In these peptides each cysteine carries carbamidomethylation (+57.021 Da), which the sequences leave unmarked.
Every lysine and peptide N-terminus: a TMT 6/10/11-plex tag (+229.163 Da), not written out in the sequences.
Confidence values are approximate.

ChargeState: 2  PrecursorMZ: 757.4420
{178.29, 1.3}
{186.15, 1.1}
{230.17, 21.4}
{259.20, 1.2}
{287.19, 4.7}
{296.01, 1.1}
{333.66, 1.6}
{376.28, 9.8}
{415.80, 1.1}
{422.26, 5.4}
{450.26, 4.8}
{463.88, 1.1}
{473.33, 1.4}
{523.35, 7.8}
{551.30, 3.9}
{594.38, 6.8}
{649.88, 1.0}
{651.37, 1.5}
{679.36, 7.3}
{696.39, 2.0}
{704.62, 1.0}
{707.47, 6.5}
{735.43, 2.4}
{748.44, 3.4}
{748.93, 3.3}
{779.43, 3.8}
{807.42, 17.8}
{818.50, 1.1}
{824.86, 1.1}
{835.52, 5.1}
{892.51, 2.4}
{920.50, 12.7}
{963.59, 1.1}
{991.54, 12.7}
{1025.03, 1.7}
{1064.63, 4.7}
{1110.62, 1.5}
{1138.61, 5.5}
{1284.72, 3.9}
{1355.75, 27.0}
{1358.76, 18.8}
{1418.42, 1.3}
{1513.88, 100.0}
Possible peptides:
* GYTQQLAFK [0.99]
Monoisotopic mass: 1512.8706 Da | Cleavages seen: 8 of 8 | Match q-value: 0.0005 | Organism: Mus musculus | Order taken from the database: none
What each peak is: {"376.28": "y_1", "523.35": "y_2", "594.38": "y_3", "707.47": "y_4", "835.52": "y_5", "963.59": "y_6", "1064.63": "y_7", "287.19": "b_1", "450.26": "b_2", "551.30": "b_3", "679.36": "b_4", "807.42": "b_5", "920.50": "b_6", "991.54": "b_7", "1138.61": "b_8", "818.50": "y_5-NH3", "259.20": "a_1", "422.26": "a_2", "651.37": "a_4", "779.43": "a_5", "892.51": "a_6", "1110.62": "a_8", "748.44": "prec-H2O²⁺", "748.93": "prec-NH3²⁺", "1513.88": "prec", "230.17": "intact tag"}

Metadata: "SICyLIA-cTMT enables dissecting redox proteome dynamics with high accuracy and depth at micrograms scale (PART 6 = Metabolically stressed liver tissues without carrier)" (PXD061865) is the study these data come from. This one is from Mus musculus. The sample: strain: C57BL/6J background; material: liver; tmt channels: wild type and ob/ob mouse livers. The peptides result from digestion with trypsin. Analysis was carried out on Orbitrap Fusion Lumos. Multiply charged fragments may be listed at their singly charged m/z, since the data were charge-deconvoluted.